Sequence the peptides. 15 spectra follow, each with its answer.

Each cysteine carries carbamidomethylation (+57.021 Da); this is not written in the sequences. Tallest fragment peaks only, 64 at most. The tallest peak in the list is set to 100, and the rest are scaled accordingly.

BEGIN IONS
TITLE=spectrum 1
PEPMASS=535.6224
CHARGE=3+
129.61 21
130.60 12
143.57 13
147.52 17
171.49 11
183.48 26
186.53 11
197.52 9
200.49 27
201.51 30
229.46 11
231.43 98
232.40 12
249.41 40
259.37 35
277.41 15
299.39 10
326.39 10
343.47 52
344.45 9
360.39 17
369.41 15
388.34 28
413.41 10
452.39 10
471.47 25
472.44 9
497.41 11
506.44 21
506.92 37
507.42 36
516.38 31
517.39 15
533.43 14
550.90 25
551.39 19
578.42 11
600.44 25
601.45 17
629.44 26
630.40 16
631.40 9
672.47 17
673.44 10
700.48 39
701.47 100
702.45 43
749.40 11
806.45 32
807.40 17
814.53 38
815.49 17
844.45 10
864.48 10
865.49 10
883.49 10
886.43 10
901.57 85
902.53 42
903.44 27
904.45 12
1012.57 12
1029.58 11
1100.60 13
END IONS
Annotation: y3 +PVK = 343.47, y4 +K = 471.47, y5 +E = 600.44, y6 +T = 701.47, y7 +L = 814.53, y8 +S = 901.57, y9 +Q = 1029.58, y10 +A = 1100.60, y10++ = 550.90, y9-NH3 = 1012.57, y4 13C = 472.44, y6 13C = 702.45, y7 13C = 815.49, y8 13C = 902.53
Rank 1: EFEVAQSLTEKPVK (confidence 0.99)
Protein's organism: Trichodesmium erythraeum

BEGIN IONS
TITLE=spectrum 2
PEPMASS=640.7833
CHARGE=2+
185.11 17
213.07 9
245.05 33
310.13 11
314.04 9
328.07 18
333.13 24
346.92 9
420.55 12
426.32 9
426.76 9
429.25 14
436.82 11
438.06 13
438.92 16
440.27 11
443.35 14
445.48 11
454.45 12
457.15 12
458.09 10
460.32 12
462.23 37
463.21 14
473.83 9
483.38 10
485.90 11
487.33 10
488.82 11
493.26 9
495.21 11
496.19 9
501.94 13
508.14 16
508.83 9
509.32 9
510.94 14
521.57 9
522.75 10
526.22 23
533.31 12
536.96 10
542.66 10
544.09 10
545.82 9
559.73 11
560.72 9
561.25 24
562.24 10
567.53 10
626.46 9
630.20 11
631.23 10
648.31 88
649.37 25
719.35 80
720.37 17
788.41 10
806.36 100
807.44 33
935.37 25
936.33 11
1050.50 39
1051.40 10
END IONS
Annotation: y3 +ASR = 333.13, y4 +E = 462.23, y5 +V = 561.25, y6 +S = 648.31, y7 +A = 719.35, y8 +S = 806.36, y9 +E = 935.37, y10 +D = 1050.50, y8-H2O = 788.41, b2-H2O = 213.07, b3-H2O = 328.07, b4-H2O = 457.15, b5-H2O = 544.09, y4 13C = 463.21, y6 13C = 649.37, y7 13C = 720.37, y8 13C = 807.44, y9 13C = 936.33, y10 13C = 1051.40
Rank 1: ETDESASVEASR (confidence 0.99)
Protein's organism: Trichodesmium erythraeum

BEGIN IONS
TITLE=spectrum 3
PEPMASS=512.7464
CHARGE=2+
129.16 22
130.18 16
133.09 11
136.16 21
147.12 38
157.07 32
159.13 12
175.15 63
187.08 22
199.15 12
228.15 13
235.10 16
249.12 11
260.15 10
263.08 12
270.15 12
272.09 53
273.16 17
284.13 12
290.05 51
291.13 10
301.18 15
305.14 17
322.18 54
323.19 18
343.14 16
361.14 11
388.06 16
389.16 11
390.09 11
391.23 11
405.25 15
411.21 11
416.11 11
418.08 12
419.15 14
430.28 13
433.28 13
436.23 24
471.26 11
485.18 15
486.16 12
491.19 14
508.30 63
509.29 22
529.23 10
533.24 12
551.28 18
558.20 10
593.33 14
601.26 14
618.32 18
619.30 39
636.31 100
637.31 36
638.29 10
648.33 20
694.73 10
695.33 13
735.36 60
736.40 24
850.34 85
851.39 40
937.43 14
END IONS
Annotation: y2 +FR = 322.18, y3 +W = 508.30, y4 +Q = 636.31, y5 +V = 735.36, y7 +SD = 937.43, b3 +SSD = 290.05, y2-NH3 = 305.14, y3-NH3 = 491.19, y4-NH3 = 619.30, b3-H2O = 272.09, a2 = 147.12, b2-H2O or y1-H2O = 157.07, y1 or b2 = 175.15, y6 or b7 = 850.34, imm(W) = 159.13, y3 13C = 509.29, y4 13C = 637.31, y5 13C = 736.40
Rank 1: SSDVQWFR (confidence 0.99)
Protein's organism: Trichodesmium erythraeum

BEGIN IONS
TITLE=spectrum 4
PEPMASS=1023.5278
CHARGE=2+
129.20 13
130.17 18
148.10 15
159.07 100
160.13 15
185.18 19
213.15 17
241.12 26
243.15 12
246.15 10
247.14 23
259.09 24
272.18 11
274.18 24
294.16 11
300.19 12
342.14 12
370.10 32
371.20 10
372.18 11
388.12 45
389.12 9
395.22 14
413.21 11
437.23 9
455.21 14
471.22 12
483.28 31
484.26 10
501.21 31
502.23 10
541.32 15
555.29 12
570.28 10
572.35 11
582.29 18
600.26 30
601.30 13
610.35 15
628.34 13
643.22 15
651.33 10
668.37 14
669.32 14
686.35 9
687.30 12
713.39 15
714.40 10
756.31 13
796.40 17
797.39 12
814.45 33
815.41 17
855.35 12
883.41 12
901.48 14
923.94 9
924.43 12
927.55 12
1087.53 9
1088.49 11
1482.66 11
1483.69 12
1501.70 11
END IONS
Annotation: y1 +E = 148.10, y2 +V = 247.14, b2 +EE = 259.09, b3 +E = 388.12, b4 +L = 501.21, b5 +V = 600.26, b6 +S = 687.30, b2-H2O = 241.12, b3-H2O = 370.10, b4-H2O = 483.28, b5-H2O = 582.29, b6-H2O = 669.32, b7-H2O = 855.35, b13-H2O = 1482.66, b13-NH3 = 1483.69, a5 = 572.35, imm(W) = 159.07, b3-H2O 13C = 371.20, b3 13C = 389.12, b4-H2O 13C = 484.26, b4 13C = 502.23, b5 13C = 601.30
Rank 1: EEELVSWKPTLTSWIVE (confidence 0.90)
Protein's organism: Trichodesmium erythraeum

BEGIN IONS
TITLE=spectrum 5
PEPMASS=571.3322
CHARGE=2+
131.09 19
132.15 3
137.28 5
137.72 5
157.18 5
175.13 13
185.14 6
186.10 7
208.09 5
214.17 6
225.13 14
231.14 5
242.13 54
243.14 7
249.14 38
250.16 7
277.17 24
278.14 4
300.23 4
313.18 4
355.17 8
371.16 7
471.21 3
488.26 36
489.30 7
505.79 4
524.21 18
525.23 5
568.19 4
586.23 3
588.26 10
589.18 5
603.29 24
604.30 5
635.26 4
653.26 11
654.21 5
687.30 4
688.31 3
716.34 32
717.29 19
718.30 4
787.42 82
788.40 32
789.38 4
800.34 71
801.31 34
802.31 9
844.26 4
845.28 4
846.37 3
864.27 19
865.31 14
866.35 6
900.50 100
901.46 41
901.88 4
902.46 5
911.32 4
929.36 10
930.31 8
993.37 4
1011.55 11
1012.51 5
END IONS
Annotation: y1 +R = 175.13, y4 +ALE = 488.26, y5 +D = 603.29, y6 +L = 716.34, y7 +A = 787.42, y8 +I = 900.50, b2 +LQ = 242.13, b3 +I = 355.17, y1-H2O = 157.18, y4-NH3 = 471.21, y5-NH3 = 586.23, y9-NH3 = 1011.55, b2-NH3 = 225.13, a2 = 214.17, y4 13C = 489.30, y5 13C = 604.30, y6 13C = 717.29, y7 13C = 788.40, y8 13C = 901.46, y9-NH3 13C = 1012.51
Rank 1: LQIALDALER (confidence 0.99)
Protein's organism: Trichodesmium erythraeum

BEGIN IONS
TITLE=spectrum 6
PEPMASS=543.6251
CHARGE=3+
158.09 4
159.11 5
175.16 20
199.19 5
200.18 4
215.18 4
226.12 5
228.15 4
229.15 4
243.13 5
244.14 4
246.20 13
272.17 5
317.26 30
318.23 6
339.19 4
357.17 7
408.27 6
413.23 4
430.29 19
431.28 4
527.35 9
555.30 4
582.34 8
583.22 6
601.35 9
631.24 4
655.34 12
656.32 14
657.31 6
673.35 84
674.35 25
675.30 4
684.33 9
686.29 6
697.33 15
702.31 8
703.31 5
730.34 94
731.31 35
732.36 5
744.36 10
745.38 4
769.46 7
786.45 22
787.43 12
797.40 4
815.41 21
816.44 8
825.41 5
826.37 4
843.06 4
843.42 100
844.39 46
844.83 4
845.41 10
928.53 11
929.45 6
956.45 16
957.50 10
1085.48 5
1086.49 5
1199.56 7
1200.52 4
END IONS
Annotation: y1 +R = 175.16, y2 +A = 246.20, y3 +A = 317.26, y3++ = 159.11, y4 +L = 430.29, y6 +EN = 673.35, y7 +I = 786.45, b2 +VD = 215.18, b5 +RET = 601.35, b6 +E = 730.34, b7 +L = 843.42, b8 +I = 956.45, b9 +E = 1085.48, b10 +N = 1199.56, y1-NH3 = 158.09, y2-H2O = 228.15, y5-NH3 = 527.35, y6-H2O = 655.34, y6-NH3 = 656.32, y7-NH3 = 769.46, b7-H2O = 825.41, a6 = 702.31, a7 = 815.41, a8 = 928.53, y4 13C = 431.28, y6-NH3 13C = 657.31, y6 13C = 674.35, b6 13C = 731.31, y7 13C = 787.43, b7 13C = 844.39, b8 13C = 957.50, b10 13C = 1200.52
Rank 1: VDRETELIENLAAR (confidence 0.99)
Protein's organism: Trichodesmium erythraeum

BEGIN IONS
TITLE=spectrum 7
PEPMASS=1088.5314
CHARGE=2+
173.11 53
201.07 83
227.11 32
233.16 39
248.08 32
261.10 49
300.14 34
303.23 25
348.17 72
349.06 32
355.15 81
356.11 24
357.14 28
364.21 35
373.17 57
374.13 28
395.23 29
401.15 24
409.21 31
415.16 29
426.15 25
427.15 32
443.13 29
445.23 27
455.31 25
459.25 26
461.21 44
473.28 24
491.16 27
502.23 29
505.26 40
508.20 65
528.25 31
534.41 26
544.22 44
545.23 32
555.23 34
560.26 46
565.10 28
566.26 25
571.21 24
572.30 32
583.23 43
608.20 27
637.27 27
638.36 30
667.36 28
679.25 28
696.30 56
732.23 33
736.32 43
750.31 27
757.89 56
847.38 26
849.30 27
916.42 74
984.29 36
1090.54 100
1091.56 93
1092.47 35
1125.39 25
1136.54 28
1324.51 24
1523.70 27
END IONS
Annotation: y2 +TK = 248.08, y3 +F = 395.23, y4 +L = 508.20, y5 +E = 637.27, y9 = 1090.54, y11 +SF = 1324.51, b2 +TV = 201.07, b3 +F = 348.17, b4 +L = 461.21, y4-NH3 = 491.16, y7-NH3 = 847.38, y14-H2O++ = 849.30, b4-H2O = 443.13, b5-H2O = 572.30, a2 = 173.11, y6 or y12++ = 736.32
Rank 1: TVFLEDM[Oxidation]SFPEQVELFTK (confidence 0.99)
Protein's organism: Trichodesmium erythraeum

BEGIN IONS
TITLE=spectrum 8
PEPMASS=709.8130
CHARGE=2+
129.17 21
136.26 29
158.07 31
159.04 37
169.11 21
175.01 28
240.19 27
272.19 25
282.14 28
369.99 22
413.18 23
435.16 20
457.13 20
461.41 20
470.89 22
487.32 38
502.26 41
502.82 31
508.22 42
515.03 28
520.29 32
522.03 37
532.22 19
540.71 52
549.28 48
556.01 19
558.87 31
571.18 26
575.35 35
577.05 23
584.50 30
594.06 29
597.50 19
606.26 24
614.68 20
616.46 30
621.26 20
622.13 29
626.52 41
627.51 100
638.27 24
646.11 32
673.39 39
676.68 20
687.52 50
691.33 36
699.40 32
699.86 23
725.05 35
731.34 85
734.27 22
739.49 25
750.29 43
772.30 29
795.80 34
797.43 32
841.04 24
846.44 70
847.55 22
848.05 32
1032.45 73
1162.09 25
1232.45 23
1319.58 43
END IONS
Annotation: y1 +R = 175.01, y2 +P = 272.19, y4 +SQ = 487.32, y5 +E = 616.46, y6 +D = 731.34, y7 +D = 846.44, y8 +W = 1032.45, y10 +AE = 1232.45, y11 +S = 1319.58, b2-H2O = 169.11, b3-H2O = 240.19, y7 13C = 847.55
Rank 1: VSAEWDDESQPR (confidence 0.99)
Protein's organism: Trichodesmium erythraeum

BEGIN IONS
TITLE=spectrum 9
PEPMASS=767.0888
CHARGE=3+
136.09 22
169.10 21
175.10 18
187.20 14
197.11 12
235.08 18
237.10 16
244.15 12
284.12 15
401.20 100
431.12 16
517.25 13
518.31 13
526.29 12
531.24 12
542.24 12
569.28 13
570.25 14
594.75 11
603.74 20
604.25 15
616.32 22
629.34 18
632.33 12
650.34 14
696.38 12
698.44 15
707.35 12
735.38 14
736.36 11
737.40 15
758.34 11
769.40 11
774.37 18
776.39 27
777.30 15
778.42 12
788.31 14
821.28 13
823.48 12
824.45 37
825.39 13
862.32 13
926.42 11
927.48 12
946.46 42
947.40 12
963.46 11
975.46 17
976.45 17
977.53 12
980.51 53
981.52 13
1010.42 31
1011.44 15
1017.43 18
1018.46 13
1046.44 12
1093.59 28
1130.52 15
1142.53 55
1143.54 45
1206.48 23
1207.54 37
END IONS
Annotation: y1 +R = 175.10, y3 +PE = 401.20, y5 +ID = 629.34, y6 +F = 776.39, y8 +SM[Oxidation] = 1010.42, y10 +PV = 1206.48, y10++ = 603.74, b5 = 526.29, b8 +LQG = 824.45, b10 +VG = 980.51, b11 +I = 1093.59, y6 13C = 777.30, b8 13C = 825.39, b10 13C = 981.52, y8 13C = 1011.44
Rank 1: KVVAQLQGVGIPVSM[Oxidation]FIDPER (confidence 0.90)
Protein's organism: Trichodesmium erythraeum

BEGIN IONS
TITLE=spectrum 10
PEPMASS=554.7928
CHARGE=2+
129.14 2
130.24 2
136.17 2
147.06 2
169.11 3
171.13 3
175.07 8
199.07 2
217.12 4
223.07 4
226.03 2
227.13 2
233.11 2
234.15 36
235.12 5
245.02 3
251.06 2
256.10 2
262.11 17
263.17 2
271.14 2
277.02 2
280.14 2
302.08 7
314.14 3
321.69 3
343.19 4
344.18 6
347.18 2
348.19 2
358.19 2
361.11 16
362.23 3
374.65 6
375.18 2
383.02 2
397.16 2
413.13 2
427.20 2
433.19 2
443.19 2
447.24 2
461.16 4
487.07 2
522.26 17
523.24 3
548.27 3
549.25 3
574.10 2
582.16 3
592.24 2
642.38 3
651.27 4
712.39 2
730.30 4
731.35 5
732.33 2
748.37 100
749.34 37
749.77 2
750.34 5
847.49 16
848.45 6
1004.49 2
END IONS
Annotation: y1 +R = 175.07, y4 +SFI = 522.26, y5 +E = 651.27, y6 +P = 748.37, y6++ = 374.65, y7 +V = 847.49, b2 +NF = 262.11, b3 +V = 361.11, y6-H2O = 730.30, y6-NH3 = 731.35, b2-NH3 = 245.02, b3-H2O = 343.19, b3-NH3 = 344.18, a2 = 234.15, b3 13C = 362.23, y4 13C = 523.24, y6-NH3 13C = 732.33, y6 13C = 749.34, y7 13C = 848.45
Rank 1: NFVPESFIR (confidence 0.98)
Protein's organism: Trichodesmium erythraeum

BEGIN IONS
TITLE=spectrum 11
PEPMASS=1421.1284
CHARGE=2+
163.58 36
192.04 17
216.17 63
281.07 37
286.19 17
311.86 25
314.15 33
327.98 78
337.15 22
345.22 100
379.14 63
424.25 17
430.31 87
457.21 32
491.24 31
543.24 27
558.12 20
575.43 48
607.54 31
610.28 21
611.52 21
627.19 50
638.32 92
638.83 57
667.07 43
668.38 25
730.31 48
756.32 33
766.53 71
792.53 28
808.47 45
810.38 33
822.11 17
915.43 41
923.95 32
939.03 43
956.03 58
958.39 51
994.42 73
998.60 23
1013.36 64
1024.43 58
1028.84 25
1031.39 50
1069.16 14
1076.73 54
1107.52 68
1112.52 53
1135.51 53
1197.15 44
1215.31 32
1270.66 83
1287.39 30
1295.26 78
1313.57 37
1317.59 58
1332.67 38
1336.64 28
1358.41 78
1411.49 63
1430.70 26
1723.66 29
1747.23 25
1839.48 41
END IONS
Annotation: y6 = 575.43, y10 = 1024.43, y13 +SPQ = 1336.64, b5 = 638.32, b7 +YN = 915.43, b11 = 1287.39, b12 +A = 1358.41, y6-NH3 = 558.12, y17-NH3 = 1723.66, b2-NH3 = 192.04, b8-NH3 = 1013.36, a4 = 424.25, a5 = 610.28
Rank 1: AHENWYNDAGEAFSPQTNYAVGGNTK (confidence 0.90)
Protein's organism: Trichodesmium erythraeum

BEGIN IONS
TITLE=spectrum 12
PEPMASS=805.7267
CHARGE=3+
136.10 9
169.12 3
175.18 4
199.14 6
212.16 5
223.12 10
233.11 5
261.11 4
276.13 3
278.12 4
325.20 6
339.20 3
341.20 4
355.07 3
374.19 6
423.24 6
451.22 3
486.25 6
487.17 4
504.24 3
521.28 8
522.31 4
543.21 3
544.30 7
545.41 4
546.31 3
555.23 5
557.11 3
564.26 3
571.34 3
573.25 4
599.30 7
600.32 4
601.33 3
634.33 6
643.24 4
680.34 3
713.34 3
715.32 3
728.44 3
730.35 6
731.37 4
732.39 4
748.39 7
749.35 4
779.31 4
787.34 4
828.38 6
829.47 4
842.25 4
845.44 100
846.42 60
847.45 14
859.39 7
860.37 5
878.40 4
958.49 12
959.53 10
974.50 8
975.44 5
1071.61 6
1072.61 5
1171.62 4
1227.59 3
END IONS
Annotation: y1 +R = 175.18, y3 +QA = 374.19, y4 +F = 521.28, y4++ = 261.11, y5 +I = 634.33, y6 +N = 748.39, y7 +P = 845.44, y7++ = 423.24, y8 +I = 958.49, y9 +I = 1071.61, b5 = 643.24, b7 +ES = 859.39, b11++ = 599.30, y4-NH3 = 504.24, y7-NH3 = 828.38, b2-H2O = 233.11, b7-NH3 = 842.25, a2 = 223.12, imm(Y) = 136.10, y6 13C = 749.35, y7 13C = 846.42, b7 13C = 860.37, y8 13C = 959.53, y9 13C = 1072.61
Rank 1: SYYNDESPLGAM[Oxidation]IIPNIFQAR (confidence 0.99)
Protein's organism: Trichodesmium erythraeum

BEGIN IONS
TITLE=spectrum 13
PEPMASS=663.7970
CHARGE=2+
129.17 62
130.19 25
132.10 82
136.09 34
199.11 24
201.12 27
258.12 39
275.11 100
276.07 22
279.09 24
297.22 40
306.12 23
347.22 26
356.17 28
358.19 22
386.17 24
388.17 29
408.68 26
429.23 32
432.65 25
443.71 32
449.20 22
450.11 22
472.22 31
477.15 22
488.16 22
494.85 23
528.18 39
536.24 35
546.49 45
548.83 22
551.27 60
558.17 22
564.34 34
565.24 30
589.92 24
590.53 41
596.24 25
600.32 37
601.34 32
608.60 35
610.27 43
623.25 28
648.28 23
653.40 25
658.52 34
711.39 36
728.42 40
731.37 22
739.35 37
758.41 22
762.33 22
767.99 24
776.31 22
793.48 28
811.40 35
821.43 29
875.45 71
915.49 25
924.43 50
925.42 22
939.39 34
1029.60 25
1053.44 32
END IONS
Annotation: y4 = 551.27, y7 +M[Oxidation]QL = 939.39, b3 +NCL = 388.17, b6 +M[Oxidation]QL = 776.31, y1-H2O = 129.17, y3-H2O = 386.17, b6-H2O = 758.41, b2-NH3 or y2-NH3 = 258.12, b2 or y2 = 275.11
Rank 1: NCLM[Oxidation]QLM[Oxidation]EQK (confidence 0.90)
Protein's organism: Trichodesmium erythraeum

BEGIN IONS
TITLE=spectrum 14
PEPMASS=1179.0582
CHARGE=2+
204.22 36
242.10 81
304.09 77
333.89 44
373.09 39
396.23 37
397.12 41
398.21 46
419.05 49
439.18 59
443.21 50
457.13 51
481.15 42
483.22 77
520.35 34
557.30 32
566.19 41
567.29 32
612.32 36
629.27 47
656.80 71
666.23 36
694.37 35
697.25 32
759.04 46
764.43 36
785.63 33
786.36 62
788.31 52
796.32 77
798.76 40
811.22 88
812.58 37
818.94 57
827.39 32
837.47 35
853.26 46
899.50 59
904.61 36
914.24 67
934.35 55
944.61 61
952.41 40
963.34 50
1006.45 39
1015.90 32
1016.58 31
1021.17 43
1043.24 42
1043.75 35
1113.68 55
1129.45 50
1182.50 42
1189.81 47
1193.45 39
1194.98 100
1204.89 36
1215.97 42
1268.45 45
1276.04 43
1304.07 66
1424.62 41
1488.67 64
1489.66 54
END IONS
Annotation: y2 +GK = 204.22, y4 +NY = 481.15, y7 +GTM[Oxidation] = 786.36, y8 +L = 899.50, b2 +QL = 242.10, b6 = 629.27, b4-H2O = 396.23, b5-H2O = 483.22
Rank 1: QLGDSQLQVSEICLGTM[Oxidation]NYGK (confidence 0.90)
Protein's organism: Trichodesmium erythraeum

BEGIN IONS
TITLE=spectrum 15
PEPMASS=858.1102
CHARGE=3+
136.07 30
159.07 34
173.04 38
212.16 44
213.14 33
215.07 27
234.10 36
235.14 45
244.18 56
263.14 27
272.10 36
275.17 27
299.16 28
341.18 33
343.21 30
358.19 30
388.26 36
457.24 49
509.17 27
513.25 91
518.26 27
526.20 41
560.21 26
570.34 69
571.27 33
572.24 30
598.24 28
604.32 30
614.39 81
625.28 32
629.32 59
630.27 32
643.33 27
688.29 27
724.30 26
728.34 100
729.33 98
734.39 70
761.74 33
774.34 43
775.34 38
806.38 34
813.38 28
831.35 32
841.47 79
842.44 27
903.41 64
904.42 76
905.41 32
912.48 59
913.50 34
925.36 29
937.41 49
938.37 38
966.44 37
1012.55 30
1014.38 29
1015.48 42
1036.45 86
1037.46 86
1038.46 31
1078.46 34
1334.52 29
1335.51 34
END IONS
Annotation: y2 +PK = 244.18, y3 +N = 358.19, y4 +V = 457.24, y5 +D = 572.24, y6 +G = 629.32, y7 +V = 728.34, y8 +I = 841.47, y9 +A = 912.48, b6 = 774.34, b7 +Y = 937.41, b8 +V = 1036.45, b11 +PSN = 1334.52, b12++ +L = 724.30, b14++ +NV = 831.35, a2 = 234.10, imm(Y) = 136.07, y6 13C = 630.27, y8 13C = 842.44, y9 13C = 913.50
Rank 1: NFFDLHYVPSNLNVAIVGDVNPK (confidence 0.99)
Protein's organism: Trichodesmium erythraeum

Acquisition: The sample is from Trichodesmium erythraeum IMS101. Sample details: strain: IMS101. Proteolysis: trypsin. Measured on Orbitrap Fusion. Fragment tolerance: 0.5 m/z.